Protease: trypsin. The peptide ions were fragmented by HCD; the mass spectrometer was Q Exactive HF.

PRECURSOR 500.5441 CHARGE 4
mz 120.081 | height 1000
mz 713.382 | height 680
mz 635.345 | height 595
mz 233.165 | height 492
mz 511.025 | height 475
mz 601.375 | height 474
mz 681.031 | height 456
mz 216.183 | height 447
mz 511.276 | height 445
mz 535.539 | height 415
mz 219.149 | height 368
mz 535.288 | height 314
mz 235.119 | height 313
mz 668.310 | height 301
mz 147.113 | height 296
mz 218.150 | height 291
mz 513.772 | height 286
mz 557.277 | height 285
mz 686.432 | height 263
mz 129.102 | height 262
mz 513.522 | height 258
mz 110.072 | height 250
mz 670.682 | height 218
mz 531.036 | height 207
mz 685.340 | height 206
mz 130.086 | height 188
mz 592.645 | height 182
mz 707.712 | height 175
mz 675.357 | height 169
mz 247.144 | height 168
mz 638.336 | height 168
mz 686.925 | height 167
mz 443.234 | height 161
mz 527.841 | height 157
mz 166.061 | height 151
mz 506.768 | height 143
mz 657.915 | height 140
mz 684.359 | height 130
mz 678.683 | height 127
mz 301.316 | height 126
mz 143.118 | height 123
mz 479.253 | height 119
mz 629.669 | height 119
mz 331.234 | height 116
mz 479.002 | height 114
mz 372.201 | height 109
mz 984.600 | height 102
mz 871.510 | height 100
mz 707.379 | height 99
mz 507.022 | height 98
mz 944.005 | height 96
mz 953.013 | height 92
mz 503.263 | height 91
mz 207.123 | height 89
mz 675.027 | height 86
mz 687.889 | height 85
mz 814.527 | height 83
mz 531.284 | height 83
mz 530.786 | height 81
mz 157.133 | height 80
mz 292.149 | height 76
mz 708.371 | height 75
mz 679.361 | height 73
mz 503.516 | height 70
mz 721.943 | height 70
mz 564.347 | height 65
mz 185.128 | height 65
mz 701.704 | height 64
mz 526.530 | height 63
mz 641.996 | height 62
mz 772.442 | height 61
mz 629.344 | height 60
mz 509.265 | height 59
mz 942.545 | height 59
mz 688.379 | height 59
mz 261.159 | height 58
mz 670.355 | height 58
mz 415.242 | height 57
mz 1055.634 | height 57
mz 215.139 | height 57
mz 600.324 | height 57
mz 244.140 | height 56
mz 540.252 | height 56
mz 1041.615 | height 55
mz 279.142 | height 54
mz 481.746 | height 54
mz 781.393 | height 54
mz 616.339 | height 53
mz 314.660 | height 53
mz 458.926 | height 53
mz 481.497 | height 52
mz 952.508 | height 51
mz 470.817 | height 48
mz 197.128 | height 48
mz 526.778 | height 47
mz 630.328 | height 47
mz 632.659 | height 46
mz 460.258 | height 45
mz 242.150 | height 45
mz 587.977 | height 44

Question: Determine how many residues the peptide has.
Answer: Residue count: 18.

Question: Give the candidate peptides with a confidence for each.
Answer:
- SRQANAGLFNLRQIVLAK, high

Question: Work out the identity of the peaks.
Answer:
- 120.081: imm(F)
- 129.102: y1-H2O
- 130.086: y1-NH3
- 147.113: y1
- 218.150: y2
- 242.150: AGL internal
- 244.140: b2
- 279.142: b5 2+
- 314.660: b6 2+
- 331.234: y3
- 372.201: b3
- 415.242: a4
- 443.234: b4
- 470.817: y8 2+
- 527.841: y9 2+
- 540.252: b5-NH3
- 557.277: b5
- 601.375: y10 2+
- 657.915: y11 2+
- 668.310: b7-NH3
- 685.340: b7
- 686.432: y12 2+
- 721.943: y13 2+
- 781.393: b8-NH3